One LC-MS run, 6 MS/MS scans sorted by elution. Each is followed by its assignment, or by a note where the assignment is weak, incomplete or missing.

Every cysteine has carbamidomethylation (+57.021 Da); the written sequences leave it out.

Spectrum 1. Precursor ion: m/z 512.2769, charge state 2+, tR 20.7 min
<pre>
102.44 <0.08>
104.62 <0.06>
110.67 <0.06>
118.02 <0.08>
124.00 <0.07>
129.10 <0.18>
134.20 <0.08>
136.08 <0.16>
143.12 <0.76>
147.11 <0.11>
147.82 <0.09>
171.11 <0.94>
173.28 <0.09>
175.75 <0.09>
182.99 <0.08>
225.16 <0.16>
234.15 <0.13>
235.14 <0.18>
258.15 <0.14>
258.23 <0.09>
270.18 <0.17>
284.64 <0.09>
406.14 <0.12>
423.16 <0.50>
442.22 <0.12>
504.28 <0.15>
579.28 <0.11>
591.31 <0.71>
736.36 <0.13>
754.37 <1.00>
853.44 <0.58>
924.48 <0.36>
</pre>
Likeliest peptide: VAVYSGTAQK
Posterior probability: 99%
Modified residues: none; Bonds covered: 6 of 9
Assignments:
  147.11 y1
  504.28 y5
  591.31 y6
  754.37 y7
  853.44 y8
  924.48 y9
  171.11 b2
  270.18 b3
  129.10 y1-H2O
  258.15 y2-NH3
  736.36 y7-H2O
  143.12 a2
  136.08 immonium Y

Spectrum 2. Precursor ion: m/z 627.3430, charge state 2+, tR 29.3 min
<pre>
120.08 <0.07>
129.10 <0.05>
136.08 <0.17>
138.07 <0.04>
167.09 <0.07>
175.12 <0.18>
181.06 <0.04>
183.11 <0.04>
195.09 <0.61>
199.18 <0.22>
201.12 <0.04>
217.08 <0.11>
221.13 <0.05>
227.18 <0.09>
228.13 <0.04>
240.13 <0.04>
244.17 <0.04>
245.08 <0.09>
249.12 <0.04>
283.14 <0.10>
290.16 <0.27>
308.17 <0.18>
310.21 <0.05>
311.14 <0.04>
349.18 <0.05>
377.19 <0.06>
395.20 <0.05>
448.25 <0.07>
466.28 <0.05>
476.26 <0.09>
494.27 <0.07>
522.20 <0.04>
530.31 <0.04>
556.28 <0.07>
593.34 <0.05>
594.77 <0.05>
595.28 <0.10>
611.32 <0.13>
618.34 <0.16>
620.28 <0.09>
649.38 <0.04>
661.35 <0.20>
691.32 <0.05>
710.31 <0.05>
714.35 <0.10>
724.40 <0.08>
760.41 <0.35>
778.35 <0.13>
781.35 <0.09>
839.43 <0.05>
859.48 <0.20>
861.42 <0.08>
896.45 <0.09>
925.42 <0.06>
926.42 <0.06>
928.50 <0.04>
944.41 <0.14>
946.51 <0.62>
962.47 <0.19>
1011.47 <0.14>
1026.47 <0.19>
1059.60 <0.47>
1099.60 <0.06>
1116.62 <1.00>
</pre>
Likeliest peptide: HGLSVVMNQLR
Posterior probability: 99%
Modified residues: none; Bonds covered: 8 of 10
Assignments:
  175.12 y1
  530.31 y4
  661.35 y5
  760.41 y6
  859.48 y7
  946.51 y8
  1059.60 y9
  1116.62 y10
  195.09 b2
  308.17 b3
  395.20 b4
  494.27 b5
  593.34 b6
  928.50 y8-H2O
  1099.60 y10-NH3
  290.16 b3-H2O
  377.19 b4-H2O
  476.26 b5-H2O
  167.09 a2
  466.28 a5
  618.34 parent-H2O^2+
  183.11 int(LS-H2O)
  201.12 int(LS)
Probable co-eluting peptide: YFYADGYAER/2 at m/z 627.77, with b2 311.14, y5 595.28, y6 710.31, y7 781.35, y8 944.41

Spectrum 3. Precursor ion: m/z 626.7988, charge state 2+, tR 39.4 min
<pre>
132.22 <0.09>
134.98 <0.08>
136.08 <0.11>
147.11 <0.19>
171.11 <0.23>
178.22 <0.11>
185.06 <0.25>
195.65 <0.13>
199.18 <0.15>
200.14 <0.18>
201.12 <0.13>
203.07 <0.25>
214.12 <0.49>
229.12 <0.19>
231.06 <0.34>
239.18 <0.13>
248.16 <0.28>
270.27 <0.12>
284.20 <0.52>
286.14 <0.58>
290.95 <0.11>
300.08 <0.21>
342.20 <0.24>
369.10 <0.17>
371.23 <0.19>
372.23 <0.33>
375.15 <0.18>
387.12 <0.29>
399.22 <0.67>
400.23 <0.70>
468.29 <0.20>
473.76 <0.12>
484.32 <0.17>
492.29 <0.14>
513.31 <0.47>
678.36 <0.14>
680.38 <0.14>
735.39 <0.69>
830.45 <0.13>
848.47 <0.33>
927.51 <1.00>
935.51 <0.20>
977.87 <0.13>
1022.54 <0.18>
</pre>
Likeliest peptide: DDSSIGWMITK
Posterior probability: 99%
Modified residues: none; Bonds covered: 8 of 10
Assignments:
  147.11 y1
  248.16 y2
  492.29 y4
  678.36 y5
  735.39 y6
  848.47 y7
  935.51 y8
  1022.54 y9
  231.06 b2
  830.45 y7-H2O
  300.08 b3-H2O
  387.12 b4-H2O
  203.07 a2
  375.15 int(GWM)

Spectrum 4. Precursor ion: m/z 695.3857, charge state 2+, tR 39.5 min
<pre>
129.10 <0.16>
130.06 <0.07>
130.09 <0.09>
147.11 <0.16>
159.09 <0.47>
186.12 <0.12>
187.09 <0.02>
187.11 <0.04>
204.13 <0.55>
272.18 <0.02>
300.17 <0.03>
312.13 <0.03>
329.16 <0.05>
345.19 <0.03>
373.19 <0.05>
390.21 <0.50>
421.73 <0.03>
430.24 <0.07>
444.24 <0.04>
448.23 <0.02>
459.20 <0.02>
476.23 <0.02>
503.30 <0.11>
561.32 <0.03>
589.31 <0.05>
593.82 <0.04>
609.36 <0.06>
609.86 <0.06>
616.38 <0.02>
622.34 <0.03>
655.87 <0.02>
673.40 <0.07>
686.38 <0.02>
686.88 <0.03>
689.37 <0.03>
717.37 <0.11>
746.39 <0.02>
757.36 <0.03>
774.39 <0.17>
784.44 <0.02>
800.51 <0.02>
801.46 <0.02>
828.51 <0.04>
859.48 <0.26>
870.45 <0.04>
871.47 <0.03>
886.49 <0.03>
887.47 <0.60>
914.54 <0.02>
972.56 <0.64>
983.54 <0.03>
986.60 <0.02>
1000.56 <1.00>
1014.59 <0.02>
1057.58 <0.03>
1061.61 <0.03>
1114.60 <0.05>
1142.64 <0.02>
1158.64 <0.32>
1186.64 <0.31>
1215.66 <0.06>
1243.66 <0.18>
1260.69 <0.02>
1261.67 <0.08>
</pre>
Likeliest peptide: GDRFLQGLLWGK
Posterior probability: 99%
Modified residues: none; Bonds covered: 10 of 11
Assignments:
  147.11 y1
  204.13 y2
  390.21 y3
  503.30 y4
  616.38 y5
  673.40 y6
  801.46 y7
  914.54 y8
  1061.61 y9
  609.36 y10^2+
  329.16 b3
  476.23 b4
  589.31 b5
  717.37 b6
  774.39 b7
  887.47 b8
  444.24 b8^2+
  1000.56 b9
  1186.64 b10
  593.82 b10^2+
  1243.66 b11
  622.34 b11^2+
  129.10 y1-H2O
  130.09 y1-NH3
  186.12 y2-H2O
  187.11 y2-NH3
  373.19 y3-NH3
  784.44 y7-NH3
  312.13 b3-NH3
  459.20 b4-NH3
  757.36 b7-NH3
  870.45 b8-NH3
  983.54 b9-NH3
  448.23 a4
  561.32 a5
  689.37 a6
  746.39 a7
  859.48 a8
  972.56 a9
  1158.64 a10
  1215.66 a11
  686.38 parent-H2O^2+
  686.88 parent-NH3^2+
  272.18 int(LW-CO)
  300.17 int(LW)
  159.09 immonium W
  609.86 y10^2+ 13C

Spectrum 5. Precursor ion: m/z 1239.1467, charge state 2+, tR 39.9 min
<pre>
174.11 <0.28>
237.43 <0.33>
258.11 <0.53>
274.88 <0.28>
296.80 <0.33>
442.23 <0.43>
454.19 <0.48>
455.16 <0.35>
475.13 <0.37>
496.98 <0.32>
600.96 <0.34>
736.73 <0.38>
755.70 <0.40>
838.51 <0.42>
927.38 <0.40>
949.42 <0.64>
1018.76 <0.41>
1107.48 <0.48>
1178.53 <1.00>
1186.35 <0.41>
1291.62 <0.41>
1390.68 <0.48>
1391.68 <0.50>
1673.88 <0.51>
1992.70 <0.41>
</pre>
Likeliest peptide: GAEIAFSKGILVLASAGNEGNTTEK
Posterior probability: 90%
Modified residues: none; Bonds covered: 8 of 24
Assignments:
  949.42 y9
  1107.48 y11
  1178.53 y12
  1291.62 y13
  1390.68 y14
  1673.88 y17
  258.11 b3
  442.23 b5
  1391.68 y14 13C

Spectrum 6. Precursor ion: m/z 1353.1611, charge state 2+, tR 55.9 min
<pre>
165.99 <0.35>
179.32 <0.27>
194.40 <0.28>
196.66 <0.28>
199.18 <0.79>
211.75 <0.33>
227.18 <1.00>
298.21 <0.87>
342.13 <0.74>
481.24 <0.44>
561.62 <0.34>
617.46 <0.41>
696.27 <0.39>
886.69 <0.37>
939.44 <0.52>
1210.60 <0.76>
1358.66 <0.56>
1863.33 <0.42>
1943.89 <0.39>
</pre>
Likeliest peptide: LIAFPEDFGTAWFGTILETDYNGK
Posterior probability: 60%
Alternative assignments: another sequence or form [40%]
Assignments:
  481.24 y4
  939.44 y8
  1210.60 y11
  227.18 b2
  298.21 b3
  199.18 a2
  342.13 int(PED)

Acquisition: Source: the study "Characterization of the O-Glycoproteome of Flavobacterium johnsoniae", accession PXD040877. The origin of the sample is Flavobacterium johnsoniae UW101. Sample details: strain: UW101; extract: SDS-PAGE gel bands, trypsin digest. Proteolysis was carried out with trypsin. Instrument used: Orbitrap Fusion Lumos.